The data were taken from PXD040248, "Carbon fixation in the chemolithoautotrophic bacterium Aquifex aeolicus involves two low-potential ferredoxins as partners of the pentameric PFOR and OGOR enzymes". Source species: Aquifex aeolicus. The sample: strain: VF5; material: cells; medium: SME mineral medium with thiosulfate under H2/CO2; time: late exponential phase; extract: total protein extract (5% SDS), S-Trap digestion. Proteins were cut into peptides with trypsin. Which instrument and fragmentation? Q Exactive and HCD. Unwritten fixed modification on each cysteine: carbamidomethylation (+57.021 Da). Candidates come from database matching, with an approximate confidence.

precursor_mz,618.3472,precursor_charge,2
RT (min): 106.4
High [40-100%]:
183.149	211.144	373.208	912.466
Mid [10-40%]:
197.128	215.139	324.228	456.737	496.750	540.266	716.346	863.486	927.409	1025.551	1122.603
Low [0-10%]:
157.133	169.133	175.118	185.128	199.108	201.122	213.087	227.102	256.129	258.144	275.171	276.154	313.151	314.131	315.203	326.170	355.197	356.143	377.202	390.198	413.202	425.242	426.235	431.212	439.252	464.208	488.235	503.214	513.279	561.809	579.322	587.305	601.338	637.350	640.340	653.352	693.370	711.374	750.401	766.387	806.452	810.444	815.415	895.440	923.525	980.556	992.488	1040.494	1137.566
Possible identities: {"IPLPVEVDPEK": "99%"}
Modified residues: none; Formula: C57H94N12O18; Error: -0.9 ppm; Matched intensity: 79%; Source protein: Small heat shock protein (Class I) (hspC, O67316); Location: 106-116; Protein's organism: Aquifex aeolicus; Neutral mass: 1234.680 Da
Peaks accounted for: 276.154 = y2 | 373.208 = y3 | 488.235 = y4 | 587.305 = y5 | 716.346 = y6 | 815.415 = y7 | 912.466 = y8 | 456.737 = y8++ | 1025.551 = y9 | 513.279 = y9++ | 1122.603 = y10 | 561.809 = y10++ | 211.144 = b2 | 324.228 = b3 | 863.486 = b8 | 258.144 = y2-H2O | 355.197 = y3-H2O | 895.440 = y8-NH3 | 183.149 = a2 | 169.133 = internal PV-CO | 197.128 = internal PV | 199.108 = internal PE-CO | 213.087 = internal DP | 227.102 = internal PE | 326.170 = internal PVE | 425.242 = internal PVEV | 439.252 = internal LPVE | 540.266 = internal PVEVD